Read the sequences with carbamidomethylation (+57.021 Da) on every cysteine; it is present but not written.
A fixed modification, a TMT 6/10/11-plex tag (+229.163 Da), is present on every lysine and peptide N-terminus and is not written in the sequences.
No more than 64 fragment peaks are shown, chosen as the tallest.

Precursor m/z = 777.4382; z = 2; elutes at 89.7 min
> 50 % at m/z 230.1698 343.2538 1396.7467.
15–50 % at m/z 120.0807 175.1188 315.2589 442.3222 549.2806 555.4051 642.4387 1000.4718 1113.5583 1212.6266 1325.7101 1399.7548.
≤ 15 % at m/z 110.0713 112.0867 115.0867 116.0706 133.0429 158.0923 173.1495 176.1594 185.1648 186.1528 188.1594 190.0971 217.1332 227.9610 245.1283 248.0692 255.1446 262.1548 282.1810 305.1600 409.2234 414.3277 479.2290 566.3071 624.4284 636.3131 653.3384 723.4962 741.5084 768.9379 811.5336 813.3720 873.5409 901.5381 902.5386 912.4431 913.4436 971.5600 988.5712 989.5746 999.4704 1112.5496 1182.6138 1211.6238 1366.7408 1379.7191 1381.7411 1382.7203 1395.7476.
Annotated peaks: 175.1188: y1 +R, 566.3071: y4 +PFF, 653.3384: y5 +S, 813.3720: y6 +C, 912.4431: y7 +V, 999.4704: y8 +S, 1112.5496: y9 +L, 1211.6238: y10 +V, 343.2538: b1 +L, 442.3222: b2 +V, 555.4051: b3 +L, 642.4387: b4 +S, 741.5084: b5 +V, 901.5381: b6 +C, 988.5712: b7 +S, 158.0923: y1-NH3, 305.1600: y2-NH3, 549.2806: y4-NH3, 636.3131: y5-NH3, 624.4284: b4-H2O, 723.4962: b5-H2O, 315.2589: a1, 414.3277: a2, 873.5409: a6, 217.1332: int(PF-CO), 245.1283: int(PF), 248.0692: int(CS), 479.2290: int(SPFF), 112.0867: imm R-NH3, 120.0807: imm F, 133.0429: imm C(cam), 230.1698: whole tag, 902.5386: b6 M+1
Proposed sequence: LVLSVCSPFFR
Chance of being right: 99%
Mods: only the fixed ones; Error: -1.3 ppm; Bonds covered: 8 of 10; Residues whose order the peaks leave open: P8-F10

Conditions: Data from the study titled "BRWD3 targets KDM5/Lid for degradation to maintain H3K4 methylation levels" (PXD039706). The sample under study is from Drosophila melanogaster. Conditions of this sample: material: embryos; time: 18-24 h after egg laying; extract: anti-HA immunoprecipitation; mixed conditions: BRWD3-HA IP and Oregon-R control IP, 3 replicates each. The peptides come from proteins digested with trypsin. Setup: Orbitrap Fusion, HCD.